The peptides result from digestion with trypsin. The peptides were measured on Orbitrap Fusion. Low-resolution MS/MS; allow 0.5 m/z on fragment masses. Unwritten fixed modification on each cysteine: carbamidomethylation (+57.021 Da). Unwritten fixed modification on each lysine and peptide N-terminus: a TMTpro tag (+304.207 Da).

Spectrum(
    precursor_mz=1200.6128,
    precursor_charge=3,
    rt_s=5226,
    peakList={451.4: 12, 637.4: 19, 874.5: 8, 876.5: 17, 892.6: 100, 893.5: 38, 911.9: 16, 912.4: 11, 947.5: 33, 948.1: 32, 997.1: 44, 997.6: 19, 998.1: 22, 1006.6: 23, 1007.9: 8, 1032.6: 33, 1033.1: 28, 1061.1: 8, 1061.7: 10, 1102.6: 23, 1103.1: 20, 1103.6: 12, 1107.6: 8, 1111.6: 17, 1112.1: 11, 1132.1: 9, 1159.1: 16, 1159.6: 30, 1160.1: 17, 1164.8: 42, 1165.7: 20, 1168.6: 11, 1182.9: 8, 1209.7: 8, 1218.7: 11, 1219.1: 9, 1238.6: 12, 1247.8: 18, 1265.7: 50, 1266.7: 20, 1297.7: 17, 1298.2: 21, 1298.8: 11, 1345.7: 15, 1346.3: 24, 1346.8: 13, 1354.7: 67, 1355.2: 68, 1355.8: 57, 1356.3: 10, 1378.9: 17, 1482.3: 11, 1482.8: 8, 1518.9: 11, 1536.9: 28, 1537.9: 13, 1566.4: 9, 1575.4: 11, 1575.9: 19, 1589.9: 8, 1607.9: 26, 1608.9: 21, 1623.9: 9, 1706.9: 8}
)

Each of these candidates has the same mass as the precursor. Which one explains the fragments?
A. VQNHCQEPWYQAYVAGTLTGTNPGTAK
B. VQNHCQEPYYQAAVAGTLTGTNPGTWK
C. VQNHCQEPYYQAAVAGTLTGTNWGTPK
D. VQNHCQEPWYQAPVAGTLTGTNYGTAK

Answer: B
The counts of b and y ions that match are 5 for A, 24 for B, 22 for C and 4 for D.

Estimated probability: 0.99
Fragment ions: 451.4: y1+; 637.4: y2+; 892.6: y5+; 1006.6: y6+; 1107.6: y7+; 1164.8: y8+; 1265.7: y9+; 1378.9: y10+; 1536.9: y12+; 1607.9: y13+; 1706.9: y14+; 1623.9: b10+; 876.5: b11++; 911.9: b12++; 947.5: b13++; 997.1: b14++; 1032.6: b15++; 1061.1: b16++; 1111.6: b17++; 1218.7: b19++; 1354.7: b22++; 1482.3: b25++; 1575.4: b26++; 874.5: y5-H2O+; 1518.9: y12-H2O+; 1102.6: b17-H2O++; 1159.1: b18-H2O++; 1209.7: b19-H2O++; 1345.7: b22-H2O++; 1566.4: b26-H2O++; 1297.7: b8+ or b21++; 1589.9: y13-H2O+ or y26-H2O++; 893.5: y5+ isotope; 1165.7: y8+ isotope; 1266.7: y9+ isotope; 1537.9: y12+ isotope; 1608.9: y13+ isotope